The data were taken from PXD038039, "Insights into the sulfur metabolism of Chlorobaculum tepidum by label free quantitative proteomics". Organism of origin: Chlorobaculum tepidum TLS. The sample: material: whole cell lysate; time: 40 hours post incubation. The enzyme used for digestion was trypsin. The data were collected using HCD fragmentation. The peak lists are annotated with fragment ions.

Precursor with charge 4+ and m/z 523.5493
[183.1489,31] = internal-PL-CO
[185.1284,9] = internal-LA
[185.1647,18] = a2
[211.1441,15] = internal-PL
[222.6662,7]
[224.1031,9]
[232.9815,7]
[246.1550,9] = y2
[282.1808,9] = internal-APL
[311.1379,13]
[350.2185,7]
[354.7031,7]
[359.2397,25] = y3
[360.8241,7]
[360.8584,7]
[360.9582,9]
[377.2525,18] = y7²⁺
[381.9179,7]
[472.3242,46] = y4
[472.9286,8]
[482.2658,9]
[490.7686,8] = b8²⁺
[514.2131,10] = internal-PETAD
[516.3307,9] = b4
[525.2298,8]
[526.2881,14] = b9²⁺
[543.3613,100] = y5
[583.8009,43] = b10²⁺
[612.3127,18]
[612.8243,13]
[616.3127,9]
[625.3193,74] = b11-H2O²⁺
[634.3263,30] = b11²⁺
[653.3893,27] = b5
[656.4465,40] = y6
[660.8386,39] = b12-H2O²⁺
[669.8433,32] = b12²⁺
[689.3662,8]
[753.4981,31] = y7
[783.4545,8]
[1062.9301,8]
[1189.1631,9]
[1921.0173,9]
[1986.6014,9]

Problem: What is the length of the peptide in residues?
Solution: Number of residues: 19.

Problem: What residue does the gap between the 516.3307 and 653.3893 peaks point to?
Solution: Observed difference: 137.0586. Matching residue: histidine (H). Residue mass: 137.0589.

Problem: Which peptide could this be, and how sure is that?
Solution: LVFRHPETADTAPLALIAR - very strong, 99%

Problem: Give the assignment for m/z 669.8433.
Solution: mz=669.8433; ion=b12²⁺; description=the first 12 residues (LVFRHPETADTA), charge 2+

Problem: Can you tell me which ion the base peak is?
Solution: The peak at m/z 543.3613 belongs to y5, i.e. the last 5 residues (ALIAR), charge 1+.